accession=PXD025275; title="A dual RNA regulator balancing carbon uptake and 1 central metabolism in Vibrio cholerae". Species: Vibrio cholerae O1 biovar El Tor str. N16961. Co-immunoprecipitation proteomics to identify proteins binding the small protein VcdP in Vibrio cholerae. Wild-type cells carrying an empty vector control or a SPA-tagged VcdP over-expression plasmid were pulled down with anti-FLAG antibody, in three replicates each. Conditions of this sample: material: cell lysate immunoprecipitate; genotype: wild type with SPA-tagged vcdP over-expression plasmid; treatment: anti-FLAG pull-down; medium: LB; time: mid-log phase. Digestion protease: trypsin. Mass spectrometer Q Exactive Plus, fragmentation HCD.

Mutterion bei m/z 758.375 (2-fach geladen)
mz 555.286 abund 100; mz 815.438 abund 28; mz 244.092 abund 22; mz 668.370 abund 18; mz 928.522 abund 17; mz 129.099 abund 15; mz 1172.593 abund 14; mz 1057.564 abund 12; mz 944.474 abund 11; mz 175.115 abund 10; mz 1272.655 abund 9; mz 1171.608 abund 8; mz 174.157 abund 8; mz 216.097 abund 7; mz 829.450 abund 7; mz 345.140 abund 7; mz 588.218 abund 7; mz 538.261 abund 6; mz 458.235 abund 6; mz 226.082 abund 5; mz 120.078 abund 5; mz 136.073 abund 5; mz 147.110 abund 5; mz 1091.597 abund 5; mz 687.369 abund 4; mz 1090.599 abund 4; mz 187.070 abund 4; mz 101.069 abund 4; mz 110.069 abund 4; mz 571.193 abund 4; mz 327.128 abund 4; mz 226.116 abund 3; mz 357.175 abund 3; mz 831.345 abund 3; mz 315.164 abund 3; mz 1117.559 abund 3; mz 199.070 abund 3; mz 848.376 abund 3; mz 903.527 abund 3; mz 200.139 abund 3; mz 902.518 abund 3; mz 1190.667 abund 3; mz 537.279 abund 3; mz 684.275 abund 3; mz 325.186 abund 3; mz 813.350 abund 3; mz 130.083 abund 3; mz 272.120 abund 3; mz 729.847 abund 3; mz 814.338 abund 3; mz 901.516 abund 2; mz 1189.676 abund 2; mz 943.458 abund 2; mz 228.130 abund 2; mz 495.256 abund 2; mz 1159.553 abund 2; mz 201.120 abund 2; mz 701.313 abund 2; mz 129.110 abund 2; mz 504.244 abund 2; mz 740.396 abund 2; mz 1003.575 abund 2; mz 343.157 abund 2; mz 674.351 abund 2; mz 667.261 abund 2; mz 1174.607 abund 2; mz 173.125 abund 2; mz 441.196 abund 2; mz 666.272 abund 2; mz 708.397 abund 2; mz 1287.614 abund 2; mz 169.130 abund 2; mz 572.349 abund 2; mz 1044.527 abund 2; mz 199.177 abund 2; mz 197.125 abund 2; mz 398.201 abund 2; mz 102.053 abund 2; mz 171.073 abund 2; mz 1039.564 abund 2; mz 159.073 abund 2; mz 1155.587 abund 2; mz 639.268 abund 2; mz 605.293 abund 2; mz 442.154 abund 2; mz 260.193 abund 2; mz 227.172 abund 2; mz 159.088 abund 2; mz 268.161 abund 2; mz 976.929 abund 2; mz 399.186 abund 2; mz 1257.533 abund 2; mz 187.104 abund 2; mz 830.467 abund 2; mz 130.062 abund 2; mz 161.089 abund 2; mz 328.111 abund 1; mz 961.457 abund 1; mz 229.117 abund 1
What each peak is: 458.235 y4, 555.286 y5, 668.370 y6, 815.438 y7, 928.522 y8, 1057.564 y9, 1171.608 y10, 1272.655 y11, 244.092 b2, 345.140 b3, 588.218 b5, 701.313 b6, 848.376 b7, 961.457 b8, 537.279 y5-H2O, 538.261 y5-NH3, 226.082 b2-H2O, 327.128 b3-H2O, 328.111 b3-NH3, 442.154 b4-NH3, 571.193 b5-NH3, 684.275 b6-NH3, 831.345 b7-NH3, 943.458 b8-H2O, 216.097 a2, 187.070 internal-GE, 357.175 internal-NEL, 504.244 internal-NELF, 120.078 imm(F)
Putative peptide: NETNELFIPPGER
Confidence: 0.99
Elemental formula: C66H102N18O23 | Bonds covered: 8 of 12 | From protein: Energy-dependent translational throttle protein EttA (ettA, Q9KU31) | Protein's organism: Vibrio cholerae | Precursor neutral mass: 1514.735 Da | Residues the ladder does not order: N1-E2, P10-R13